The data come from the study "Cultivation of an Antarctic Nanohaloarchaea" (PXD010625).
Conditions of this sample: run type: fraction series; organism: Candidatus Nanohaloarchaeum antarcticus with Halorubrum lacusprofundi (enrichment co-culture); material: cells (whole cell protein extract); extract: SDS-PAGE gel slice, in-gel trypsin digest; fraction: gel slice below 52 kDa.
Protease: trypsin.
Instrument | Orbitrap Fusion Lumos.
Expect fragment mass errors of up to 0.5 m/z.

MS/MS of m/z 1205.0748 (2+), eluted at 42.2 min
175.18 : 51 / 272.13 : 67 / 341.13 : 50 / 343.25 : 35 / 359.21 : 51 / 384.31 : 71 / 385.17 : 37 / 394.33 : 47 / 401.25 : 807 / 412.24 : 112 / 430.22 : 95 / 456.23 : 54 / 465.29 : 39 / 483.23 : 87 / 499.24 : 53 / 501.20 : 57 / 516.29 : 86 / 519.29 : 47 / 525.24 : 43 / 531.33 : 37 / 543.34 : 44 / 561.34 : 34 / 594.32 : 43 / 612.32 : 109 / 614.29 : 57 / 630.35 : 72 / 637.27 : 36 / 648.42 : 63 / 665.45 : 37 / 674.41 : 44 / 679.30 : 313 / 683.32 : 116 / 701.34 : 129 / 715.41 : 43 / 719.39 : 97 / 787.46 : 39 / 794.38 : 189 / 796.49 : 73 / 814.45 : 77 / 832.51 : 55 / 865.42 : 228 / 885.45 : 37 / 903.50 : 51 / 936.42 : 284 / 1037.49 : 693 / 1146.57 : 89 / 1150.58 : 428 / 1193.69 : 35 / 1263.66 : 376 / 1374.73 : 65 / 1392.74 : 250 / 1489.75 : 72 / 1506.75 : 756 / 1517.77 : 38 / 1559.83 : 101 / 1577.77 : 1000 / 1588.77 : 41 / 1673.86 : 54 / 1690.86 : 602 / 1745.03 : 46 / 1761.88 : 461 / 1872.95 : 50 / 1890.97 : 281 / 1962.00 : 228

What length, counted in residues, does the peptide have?
It contains 23 residues.

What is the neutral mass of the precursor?
First m/z − 1.00728, then × 2: 2408.135 Da.

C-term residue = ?
R = arginine.

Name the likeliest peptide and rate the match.
STTSAAEALANELITAADYDPER
P(correct): 99%
Competing matches: none found

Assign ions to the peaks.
{"y1": 175.18, "b3-H2O": 272.13, "b4-H2O": 359.21, "y3-NH3": 384.31, "y3": 401.25, "b5-H2O": 430.22, "y4-NH3": 499.24, "b6-H2O": 501.20, "y4": 516.29, "b6": 519.29, "b7-H2O": 630.35, "b7": 648.42, "y5": 679.30, "b8-H2O": 701.34, "b8": 719.39, "y6": 794.38, "b9-H2O": 814.45, "b9": 832.51, "y7": 865.42, "b10-H2O": 885.45, "b10": 903.50, "y8": 936.42, "y9": 1037.49, "b12": 1146.57, "y10": 1150.58, "y11": 1263.66, "y12-H2O": 1374.73, "y12": 1392.74, "y13-NH3": 1489.75, "y13": 1506.75, "y14-H2O": 1559.83, "y14": 1577.77, "y15-NH3": 1673.86, "y15": 1690.86, "y16": 1761.88, "y17-H2O": 1872.95, "y17": 1890.97, "y18": 1962.00}

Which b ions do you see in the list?
b6, b7, b8, b9, b10 and b12.